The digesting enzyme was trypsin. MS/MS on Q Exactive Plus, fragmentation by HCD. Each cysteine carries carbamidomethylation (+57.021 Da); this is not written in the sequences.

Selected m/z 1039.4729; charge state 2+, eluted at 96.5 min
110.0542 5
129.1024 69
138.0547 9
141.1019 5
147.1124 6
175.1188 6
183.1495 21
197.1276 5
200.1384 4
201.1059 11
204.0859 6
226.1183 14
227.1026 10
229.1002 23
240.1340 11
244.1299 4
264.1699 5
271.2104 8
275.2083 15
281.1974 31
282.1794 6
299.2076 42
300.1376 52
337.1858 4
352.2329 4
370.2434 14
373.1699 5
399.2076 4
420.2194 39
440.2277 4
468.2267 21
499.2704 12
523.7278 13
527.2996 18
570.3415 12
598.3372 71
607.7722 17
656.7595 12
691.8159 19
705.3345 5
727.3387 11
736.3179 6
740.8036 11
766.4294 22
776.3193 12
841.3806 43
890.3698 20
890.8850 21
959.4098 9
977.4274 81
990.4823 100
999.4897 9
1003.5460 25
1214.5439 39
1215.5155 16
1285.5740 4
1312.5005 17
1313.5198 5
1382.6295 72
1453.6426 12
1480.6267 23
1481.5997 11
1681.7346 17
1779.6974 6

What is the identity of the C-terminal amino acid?
Residue: arginine (R).

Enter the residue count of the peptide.
Number of residues: 21.

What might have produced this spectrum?
KAVPMAPAPAS[+79.9663]PGSSNDSSAR (0.99)

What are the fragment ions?
175.1188 [y1] | 197.1276 [int. VP] | 200.1384 [b2] | 201.1059 [int. PM-CO] | 229.1002 [int. PM] | 240.1340 [int. APA] | 271.2104 [a3] | 281.1974 [b3-H2O] | 282.1794 [b3-NH3] | 299.2076 [b3] | 300.1376 [int. PMA] | 337.1858 [int. APAP] | 399.2076 [int. AVPM] | 420.2194 [y4] | 468.2267 [int. PMAPA] | 523.7278 [y11-H3PO4++] | 527.2996 [b5] | 570.3415 [a6] | 598.3372 [b6] | 607.7722 [y13-H3PO4++] | 656.7595 [y13++] | 691.8159 [y15-H3PO4++] | 727.3387 [y16-H3PO4++] | 736.3179 [y7] | 740.8036 [y15++] | 766.4294 [b8] | 776.3193 [y16++] | 841.3806 [y18-H3PO4++] | 890.3698 [y18++] | 959.4098 [y10-H2O] | 977.4274 [y10] | 990.4823 [parent-H3PO4++] | 1003.5460 [b11-H3PO4] | 1214.5439 [y13-H3PO4] | 1285.5740 [y14-H3PO4] | 1312.5005 [y13] | 1382.6295 [y15-H3PO4]

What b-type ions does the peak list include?
b2, b3, b5, b6 and b8.

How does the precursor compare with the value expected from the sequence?
theoretical_mz=1039.4723; error=+0.6 ppm.

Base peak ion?
The ion observed at m/z 990.4823 is parent-H3PO4++. It represents the whole peptide after loss of phosphoric acid.

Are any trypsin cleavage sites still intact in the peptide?
1; cleavage was missed after K1.